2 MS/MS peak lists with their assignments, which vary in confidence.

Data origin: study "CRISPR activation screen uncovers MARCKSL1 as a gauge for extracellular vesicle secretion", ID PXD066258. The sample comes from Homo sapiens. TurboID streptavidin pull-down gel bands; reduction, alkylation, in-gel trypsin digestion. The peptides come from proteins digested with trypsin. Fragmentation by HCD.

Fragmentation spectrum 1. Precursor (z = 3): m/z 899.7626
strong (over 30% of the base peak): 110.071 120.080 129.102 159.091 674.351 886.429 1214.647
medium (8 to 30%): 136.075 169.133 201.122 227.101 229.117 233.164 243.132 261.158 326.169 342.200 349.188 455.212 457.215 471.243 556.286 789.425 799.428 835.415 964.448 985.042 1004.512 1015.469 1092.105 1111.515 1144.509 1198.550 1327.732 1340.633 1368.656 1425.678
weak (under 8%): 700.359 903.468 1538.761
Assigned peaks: none made
Peptide call: unidentified

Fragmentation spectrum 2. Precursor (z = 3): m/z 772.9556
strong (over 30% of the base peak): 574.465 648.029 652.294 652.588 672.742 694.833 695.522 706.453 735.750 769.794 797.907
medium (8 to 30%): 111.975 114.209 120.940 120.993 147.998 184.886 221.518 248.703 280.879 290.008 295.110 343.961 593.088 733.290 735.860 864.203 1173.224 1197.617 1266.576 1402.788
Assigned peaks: none made
Peptide call: unidentified